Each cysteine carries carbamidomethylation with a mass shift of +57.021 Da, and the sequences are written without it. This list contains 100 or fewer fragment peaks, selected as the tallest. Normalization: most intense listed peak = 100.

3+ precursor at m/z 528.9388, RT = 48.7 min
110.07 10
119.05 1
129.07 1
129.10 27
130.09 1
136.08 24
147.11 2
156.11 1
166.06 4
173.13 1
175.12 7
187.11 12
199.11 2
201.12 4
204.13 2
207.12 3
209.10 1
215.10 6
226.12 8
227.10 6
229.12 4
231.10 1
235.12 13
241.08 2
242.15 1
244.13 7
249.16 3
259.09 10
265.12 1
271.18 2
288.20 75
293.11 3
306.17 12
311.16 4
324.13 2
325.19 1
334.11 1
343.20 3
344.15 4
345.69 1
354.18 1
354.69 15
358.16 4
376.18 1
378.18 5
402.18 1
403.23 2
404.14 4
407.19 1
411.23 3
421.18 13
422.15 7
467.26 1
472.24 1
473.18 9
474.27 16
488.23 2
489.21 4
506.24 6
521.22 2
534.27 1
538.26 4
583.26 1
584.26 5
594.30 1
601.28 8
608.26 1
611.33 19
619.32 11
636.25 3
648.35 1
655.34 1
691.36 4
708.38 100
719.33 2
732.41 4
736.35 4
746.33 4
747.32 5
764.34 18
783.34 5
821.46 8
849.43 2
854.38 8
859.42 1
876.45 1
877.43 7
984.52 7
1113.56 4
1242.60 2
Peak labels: imm(H) 110.07, imm(Y) 136.08, y1+ 175.12, int. DV-CO 187.11, int. PH-CO 207.12, int. HA 209.10, int. DV 215.10, b2-H2O+ 226.12, b2-NH3+ 227.10, int. VE 229.12, int. EE-CO 231.10, int. PH 235.12, int. EE-H2O 241.08, b2+ 244.13, int. EE 259.09, int. EY-CO 265.12, y2-NH3+ 271.18, y2+ 288.20, int. EY 293.11, y5++ 306.17, int. HAD 324.13, b3-H2O+ 325.19, b3+ 343.20, int. DVE 344.15, y6-H2O++ 345.69, y6++ 354.69, int. VEE 358.16, y3+ 403.23, y7++ 411.23, int. PHAD 421.18, b4+ 472.24, int. DVEE 473.18, y4+ 474.27, int. VEEY 521.22, b5-H2O+ 583.26, b5-NH3+ 584.26, y5-NH3+ 594.30, b5+ 601.28, y5+ 611.33, y6-NH3+ 691.36, y6+ 708.38, a6+ 736.35, b6-H2O+ 746.33, b6-NH3+ 747.32, b6+ 764.34, y7+ 821.46, b7-H2O+ 859.42, b7+ 877.43, y8+ 984.52, y9+ 1113.56, y10+ 1242.60
Putative peptide: KDVEEYIPHADLR
Estimated confidence: 0.99
Mods: none
Explained intensity: 78%
Bonds covered: 11 of 12
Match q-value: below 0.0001
Source protein: Small ribosomal subunit protein uS9 (rpsI, Q8DW97)
Protein's organism: Streptococcus mutans
Further peaks fit a co-eluting peptide: TVHAEMNALIQCAK, charge 3, m/z 529.27; its peaks: y1+ 147.11, b2+ 201.12, y3+ 378.18, b5+ 538.26, y5+ 619.32, y6+ 732.41, b7+ 783.34, b8+ 854.38

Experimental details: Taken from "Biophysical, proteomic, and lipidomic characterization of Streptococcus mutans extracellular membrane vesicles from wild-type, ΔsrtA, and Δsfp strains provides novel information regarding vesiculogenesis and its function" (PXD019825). The biological source of the sample is Streptococcus mutans serotype C. Digestion protease: trypsin. The spectra were recorded on Q Exactive HF.